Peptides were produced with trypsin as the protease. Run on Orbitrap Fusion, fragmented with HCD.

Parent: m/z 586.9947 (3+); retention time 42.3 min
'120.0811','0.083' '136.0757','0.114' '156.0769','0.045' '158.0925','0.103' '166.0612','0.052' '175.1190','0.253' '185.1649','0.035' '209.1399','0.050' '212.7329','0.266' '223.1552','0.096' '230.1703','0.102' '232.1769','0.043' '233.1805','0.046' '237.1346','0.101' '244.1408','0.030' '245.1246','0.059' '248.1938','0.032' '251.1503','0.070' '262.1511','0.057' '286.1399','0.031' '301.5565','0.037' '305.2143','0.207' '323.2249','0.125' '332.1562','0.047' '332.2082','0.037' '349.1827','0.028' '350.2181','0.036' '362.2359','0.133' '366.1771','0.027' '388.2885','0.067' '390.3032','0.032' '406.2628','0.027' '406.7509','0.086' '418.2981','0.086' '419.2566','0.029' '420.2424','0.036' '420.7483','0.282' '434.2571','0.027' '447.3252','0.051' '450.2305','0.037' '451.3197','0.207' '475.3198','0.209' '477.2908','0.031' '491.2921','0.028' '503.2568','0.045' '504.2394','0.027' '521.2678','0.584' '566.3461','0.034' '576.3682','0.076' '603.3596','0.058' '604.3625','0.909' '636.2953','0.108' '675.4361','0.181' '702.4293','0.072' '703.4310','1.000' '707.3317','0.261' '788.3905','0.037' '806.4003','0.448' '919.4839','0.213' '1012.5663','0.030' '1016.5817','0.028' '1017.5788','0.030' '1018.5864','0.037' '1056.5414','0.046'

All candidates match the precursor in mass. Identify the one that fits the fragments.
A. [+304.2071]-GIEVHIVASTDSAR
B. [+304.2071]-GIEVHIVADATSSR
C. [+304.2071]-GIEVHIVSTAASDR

B, sequence [+304.2071]-GIEVHIVADATSSR. The b and y ions that match come to 12 for A, 16 for B and 11 for C.

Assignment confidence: very high, 99%
Peaks accounted for: b4 at 703.4310; b3 at 604.3625; y5 at 521.2678; y8 at 806.4003; b5(2+) at 420.7483; y7 at 707.3317; y1 at 175.1190; y9 at 919.4839; b2 at 475.3198; whole tag at 305.2143; a4 at 675.4361; b1 at 362.2359; y6 at 636.2953; y1-NH3 at 158.0925; VH internal at 237.1346; HI-CO internal at 223.1552; a3 at 576.3682; HI internal at 251.1503; y2-NH3 at 245.1246; y2 at 262.1511; a2 at 447.3252; VH-CO internal at 209.1399; y3-NH3 at 332.1562; y10 at 1056.5414; y5-H2O at 503.2568; y4 at 450.2305; y8-H2O at 788.3905; VHI internal at 350.2181; VAD internal at 286.1399; b6(2+) at 477.2908; y2-H2O at 244.1408; y3 at 349.1827; EVH internal at 366.1771; y5-NH3 at 504.2394